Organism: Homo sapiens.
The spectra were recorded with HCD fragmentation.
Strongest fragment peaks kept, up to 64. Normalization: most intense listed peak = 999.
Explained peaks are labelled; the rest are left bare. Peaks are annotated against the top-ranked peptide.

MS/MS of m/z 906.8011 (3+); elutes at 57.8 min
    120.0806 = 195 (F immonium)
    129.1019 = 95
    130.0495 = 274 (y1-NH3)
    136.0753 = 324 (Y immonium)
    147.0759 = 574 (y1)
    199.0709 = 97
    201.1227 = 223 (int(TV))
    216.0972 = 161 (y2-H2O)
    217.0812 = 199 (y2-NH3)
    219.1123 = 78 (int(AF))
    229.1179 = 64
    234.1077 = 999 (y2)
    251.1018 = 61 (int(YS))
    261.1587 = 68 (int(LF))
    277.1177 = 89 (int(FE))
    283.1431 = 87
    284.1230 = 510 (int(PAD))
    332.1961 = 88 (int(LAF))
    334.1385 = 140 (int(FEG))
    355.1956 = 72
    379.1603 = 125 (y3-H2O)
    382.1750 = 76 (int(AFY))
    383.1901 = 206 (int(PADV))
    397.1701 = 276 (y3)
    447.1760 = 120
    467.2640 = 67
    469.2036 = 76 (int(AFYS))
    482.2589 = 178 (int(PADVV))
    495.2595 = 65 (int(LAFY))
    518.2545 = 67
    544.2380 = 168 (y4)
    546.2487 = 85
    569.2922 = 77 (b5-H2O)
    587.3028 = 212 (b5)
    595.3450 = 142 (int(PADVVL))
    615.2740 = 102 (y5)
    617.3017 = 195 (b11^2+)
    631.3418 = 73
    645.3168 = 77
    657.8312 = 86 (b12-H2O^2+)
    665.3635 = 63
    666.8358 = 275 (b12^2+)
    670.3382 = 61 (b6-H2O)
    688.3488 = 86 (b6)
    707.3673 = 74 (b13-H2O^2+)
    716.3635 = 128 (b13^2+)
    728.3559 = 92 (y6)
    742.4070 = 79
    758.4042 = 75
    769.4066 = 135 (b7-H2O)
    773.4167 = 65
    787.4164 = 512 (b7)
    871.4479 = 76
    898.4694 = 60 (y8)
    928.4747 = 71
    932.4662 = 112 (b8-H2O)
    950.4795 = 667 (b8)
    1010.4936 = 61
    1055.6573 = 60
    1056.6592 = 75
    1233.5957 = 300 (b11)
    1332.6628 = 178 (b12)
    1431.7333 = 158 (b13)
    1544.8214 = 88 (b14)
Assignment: KEETVTVYPADVVLFEGILAFYSQ
Certainty: very strong
Modifications: none
Calculated mass: 2717.3840 Da
Error: -0.9 ppm
Intensity explained: 85%
Backbone bonds with an ion: 15 of 23
Protein: Uridine-cytidine kinase 2 (UCK2, Q9BZX2)
Species: Homo sapiens
Residues whose order the peaks leave open: K1-V5, P9-D11, F15-E16, G17-I18